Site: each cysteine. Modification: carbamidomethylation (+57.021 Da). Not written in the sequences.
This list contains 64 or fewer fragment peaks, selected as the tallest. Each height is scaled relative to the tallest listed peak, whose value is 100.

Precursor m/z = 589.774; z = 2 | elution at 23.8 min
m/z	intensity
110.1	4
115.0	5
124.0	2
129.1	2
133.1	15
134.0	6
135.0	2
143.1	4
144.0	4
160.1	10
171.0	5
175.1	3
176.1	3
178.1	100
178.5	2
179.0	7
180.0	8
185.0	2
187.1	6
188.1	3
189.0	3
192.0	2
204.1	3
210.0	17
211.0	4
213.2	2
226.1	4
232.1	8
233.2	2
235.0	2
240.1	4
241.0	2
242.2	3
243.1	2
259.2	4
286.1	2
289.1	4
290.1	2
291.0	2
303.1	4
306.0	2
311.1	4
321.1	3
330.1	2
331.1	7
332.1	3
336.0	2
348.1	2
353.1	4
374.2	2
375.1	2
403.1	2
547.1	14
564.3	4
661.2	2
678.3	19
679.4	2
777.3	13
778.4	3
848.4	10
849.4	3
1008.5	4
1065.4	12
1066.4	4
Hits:
1) IGCAVNTCQR (confidence 99%)
Mods: only the fixed ones | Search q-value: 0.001 | Neutral mass: 1177.533 Da | Residues the ladder does not order: T7-Q9
Peak assignments: 678.3 y5; 547.1 y4-NH3; 777.3 y6; 1065.4 y9; 848.4 y7; 331.1 b3; 171.0 b2; 1008.5 y8; 564.3 y4; 143.1 a2; 1066.4 y9 isotope; 175.1 y1; 849.4 y7 isotope; 778.4 y6 isotope; 679.4 y5 isotope; 374.2 a4; 661.2 y5-NH3; 286.1 y2-NH3

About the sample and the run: enzyme=trypsin. Note that fragmentation was by HCD. Fragment tolerance: 0.5 m/z.